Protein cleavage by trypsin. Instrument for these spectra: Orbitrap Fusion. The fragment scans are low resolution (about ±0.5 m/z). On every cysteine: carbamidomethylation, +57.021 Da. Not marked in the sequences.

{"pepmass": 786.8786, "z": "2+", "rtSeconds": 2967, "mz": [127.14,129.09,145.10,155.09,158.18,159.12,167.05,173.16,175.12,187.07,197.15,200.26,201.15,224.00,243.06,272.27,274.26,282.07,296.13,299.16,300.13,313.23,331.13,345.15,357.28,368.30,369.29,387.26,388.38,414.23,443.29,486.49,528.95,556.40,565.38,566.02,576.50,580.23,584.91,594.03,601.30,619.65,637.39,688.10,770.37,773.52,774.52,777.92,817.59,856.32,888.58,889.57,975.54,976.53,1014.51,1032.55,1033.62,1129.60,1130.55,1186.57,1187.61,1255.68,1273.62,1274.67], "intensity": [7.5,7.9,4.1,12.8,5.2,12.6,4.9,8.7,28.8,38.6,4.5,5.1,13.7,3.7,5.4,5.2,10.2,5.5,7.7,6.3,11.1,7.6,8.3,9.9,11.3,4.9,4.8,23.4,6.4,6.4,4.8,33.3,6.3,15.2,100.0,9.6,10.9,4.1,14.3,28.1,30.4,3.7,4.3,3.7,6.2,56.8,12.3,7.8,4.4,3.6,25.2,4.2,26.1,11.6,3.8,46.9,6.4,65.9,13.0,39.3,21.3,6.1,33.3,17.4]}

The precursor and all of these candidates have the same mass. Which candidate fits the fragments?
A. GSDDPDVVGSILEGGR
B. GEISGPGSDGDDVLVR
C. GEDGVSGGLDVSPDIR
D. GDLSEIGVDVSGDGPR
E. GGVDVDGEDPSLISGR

Pick B, GEISGPGSDGDDVLVR.

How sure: 0.99
Ion assignments: {"y11^2": 565.38, "y11": 1129.60, "y7": 773.52, "y10": 1032.55, "y12 or b13": 1186.57, "b2": 187.07, "y4": 486.49, "y13": 1273.62, "y5": 601.30, "y1": 175.12, "y12^2": 594.03, "y9": 975.54, "y8": 888.58, "b4 or y3": 387.26, "y13 isotope": 1274.67, "y11-H2O^2": 556.40, "y12-H2O^2": 584.91, "y11 isotope": 1130.55, "a2": 159.12, "y7 isotope": 774.52, "y9 isotope": 976.53, "b3": 300.13, "y2": 274.26, "p-H2O^2": 777.92, "y10 isotope": 1033.62, "y13-H2O": 1255.68, "b3-H2O": 282.07, "a3": 272.27, "y1-NH3": 158.18, "y13^2": 637.39, "y8 isotope": 889.57, "b7-H2O": 580.23, "y10-H2O": 1014.51}